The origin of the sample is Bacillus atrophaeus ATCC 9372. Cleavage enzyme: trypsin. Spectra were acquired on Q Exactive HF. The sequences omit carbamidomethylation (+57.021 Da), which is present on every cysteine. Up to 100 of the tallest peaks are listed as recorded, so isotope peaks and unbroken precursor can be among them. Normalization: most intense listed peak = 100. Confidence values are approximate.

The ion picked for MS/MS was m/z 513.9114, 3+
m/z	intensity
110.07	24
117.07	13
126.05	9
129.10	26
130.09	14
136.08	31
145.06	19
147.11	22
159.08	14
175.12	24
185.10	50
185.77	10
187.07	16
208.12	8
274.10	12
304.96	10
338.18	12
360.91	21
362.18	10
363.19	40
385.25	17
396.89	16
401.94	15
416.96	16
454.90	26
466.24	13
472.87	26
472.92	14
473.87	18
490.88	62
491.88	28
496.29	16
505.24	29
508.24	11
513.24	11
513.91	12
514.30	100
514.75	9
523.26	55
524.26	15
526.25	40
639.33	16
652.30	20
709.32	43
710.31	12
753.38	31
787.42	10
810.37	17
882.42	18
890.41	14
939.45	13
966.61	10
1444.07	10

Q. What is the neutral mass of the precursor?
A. The expression (m/z − 1.00728) × 3 evaluates to 1538.712 Da.

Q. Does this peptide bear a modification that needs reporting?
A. No, none.

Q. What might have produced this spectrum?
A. QIHTYSTGEGQYR (confidence 0.99)

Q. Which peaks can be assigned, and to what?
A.
| m/z | ion |
|---|---|
| 175.12 | y1 |
| 338.18 | y2 |
| 466.24 | y3 |
| 523.26 | y4 |
| 652.30 | y5 |
| 709.32 | y6 |
| 810.37 | y7 |
| 362.18 | b3-NH3 |
| 508.24 | prec-NH3+++ |
| 513.91 | prec+++ |
| 110.07 | imm(H) |
| 136.08 | imm(Y) |
Probably co-isolated: SGENLYSEK/2 at m/z 513.74, with b2 145.06, y1 147.11, b3 274.10, y3 363.19, y4 526.25, y6 753.38, y7 882.42